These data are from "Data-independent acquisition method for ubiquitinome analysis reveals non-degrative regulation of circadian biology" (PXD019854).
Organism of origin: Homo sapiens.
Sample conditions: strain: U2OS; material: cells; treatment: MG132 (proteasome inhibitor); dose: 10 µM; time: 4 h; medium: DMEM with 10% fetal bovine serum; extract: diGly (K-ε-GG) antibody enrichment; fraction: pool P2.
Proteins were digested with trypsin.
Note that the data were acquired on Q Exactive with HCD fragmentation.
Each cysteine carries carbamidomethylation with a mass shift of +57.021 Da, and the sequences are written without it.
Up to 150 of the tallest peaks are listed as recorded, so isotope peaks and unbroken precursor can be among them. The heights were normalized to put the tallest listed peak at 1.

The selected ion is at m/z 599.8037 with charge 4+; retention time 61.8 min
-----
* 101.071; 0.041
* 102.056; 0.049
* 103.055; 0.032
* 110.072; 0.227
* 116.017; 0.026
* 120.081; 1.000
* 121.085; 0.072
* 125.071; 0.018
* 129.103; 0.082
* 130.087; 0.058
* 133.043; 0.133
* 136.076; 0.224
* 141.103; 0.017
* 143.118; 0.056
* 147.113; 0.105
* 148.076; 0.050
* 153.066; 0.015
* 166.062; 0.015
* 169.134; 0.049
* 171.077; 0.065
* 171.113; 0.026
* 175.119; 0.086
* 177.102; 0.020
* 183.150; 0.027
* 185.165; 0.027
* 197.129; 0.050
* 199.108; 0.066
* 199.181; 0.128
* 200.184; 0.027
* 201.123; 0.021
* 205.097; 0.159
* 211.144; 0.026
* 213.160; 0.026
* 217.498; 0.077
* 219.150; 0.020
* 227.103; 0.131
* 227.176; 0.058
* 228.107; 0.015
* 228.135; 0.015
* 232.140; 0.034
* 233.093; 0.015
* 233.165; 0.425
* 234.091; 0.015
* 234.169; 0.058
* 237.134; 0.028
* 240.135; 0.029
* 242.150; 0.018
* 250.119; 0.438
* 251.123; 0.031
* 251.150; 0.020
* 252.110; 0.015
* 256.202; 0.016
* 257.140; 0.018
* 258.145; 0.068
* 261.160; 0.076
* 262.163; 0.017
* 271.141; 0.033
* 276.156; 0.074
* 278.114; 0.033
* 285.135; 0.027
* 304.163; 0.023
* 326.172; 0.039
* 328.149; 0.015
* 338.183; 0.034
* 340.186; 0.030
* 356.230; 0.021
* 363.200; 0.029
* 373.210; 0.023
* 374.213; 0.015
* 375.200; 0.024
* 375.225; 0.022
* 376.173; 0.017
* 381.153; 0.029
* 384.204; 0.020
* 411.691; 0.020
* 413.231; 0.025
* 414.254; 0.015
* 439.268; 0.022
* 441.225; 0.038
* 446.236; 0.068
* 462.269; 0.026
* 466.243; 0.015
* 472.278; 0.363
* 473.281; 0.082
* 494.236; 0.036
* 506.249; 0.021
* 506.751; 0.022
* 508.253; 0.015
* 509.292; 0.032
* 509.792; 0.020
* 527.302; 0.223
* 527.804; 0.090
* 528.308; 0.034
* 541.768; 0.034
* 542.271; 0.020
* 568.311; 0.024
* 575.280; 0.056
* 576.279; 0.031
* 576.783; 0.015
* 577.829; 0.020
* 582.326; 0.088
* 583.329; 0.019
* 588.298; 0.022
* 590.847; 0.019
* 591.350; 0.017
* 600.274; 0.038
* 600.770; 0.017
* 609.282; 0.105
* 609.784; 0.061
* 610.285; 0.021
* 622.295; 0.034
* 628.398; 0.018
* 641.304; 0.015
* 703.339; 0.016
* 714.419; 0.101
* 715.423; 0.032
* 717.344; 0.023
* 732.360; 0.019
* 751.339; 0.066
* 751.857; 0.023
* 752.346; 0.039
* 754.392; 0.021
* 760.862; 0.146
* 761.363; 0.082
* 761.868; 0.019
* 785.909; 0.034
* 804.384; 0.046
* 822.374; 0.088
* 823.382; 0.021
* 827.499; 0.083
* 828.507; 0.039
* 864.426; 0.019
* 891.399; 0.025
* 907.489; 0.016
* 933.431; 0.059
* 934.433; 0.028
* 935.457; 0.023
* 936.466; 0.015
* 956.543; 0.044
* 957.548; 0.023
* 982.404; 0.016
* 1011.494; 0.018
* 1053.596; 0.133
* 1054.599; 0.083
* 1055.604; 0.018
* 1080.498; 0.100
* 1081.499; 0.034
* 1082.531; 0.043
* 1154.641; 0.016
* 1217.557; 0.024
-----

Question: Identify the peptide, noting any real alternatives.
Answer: FLNEHLQEACTPELK[+114.0429]PVEK
Reliability: high, 99%
Other contenders: none

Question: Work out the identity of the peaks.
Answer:
101.07 → imm Q
102.06 → imm E
110.07 → imm H
120.08 → imm F
121.09 → imm F M+1
129.10 → y1-H2O+
130.09 → y1-NH3+
133.04 → imm C(cam)
147.11 → y1+
169.13 → internal PV-CO
171.11 → internal TP-CO
197.13 → internal PV
199.11 → internal TP
227.10 → internal PE
228.11 → internal PE M+1
228.14 → internal LN
233.17 → a2+
234.17 → a2+ M+1
242.15 → internal LQ
251.15 → internal HL
258.15 → y2-H2O+
261.16 → b2+
262.16 → b2+ M+1
276.16 → y2+
326.17 → internal PVE
328.15 → internal TPE
340.19 → internal PEL
356.23 → internal LK[+114.0429]
375.20 → b3+
375.23 → y3+
381.15 → internal NEH
414.25 → y6++
439.27 → internal K[+114.0429]PV
472.28 → y4+
473.28 → y4+ M+1
494.24 → internal LNEH
506.25 → b8++
506.75 → b8++ M+1
508.25 → internal EHLQ
527.30 → y8++
527.80 → y8++ M+1
528.31 → y8++ M+2
541.77 → b9++
542.27 → b9++ M+1
568.31 → internal K[+114.0429]PVE
577.83 → y9++
582.33 → internal PELK[+114.0429]
583.33 → internal PELK[+114.0429] M+1
641.30 → b5+
714.42 → y5+
715.42 → y5+ M+1
754.39 → b6+
827.50 → y6+
828.51 → y6+ M+1
956.54 → y7+
957.55 → y7+ M+1
1011.49 → b8+
1053.60 → y8+
1054.60 → y8+ M+1
1055.60 → y8+ M+2
1082.53 → b9+
1154.64 → y9+

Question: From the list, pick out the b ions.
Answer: b2, b3, b5, b6, b8 and b9.

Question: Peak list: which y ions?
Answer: y1, y2, y3, y4, y5, y6, y7, y8 and y9.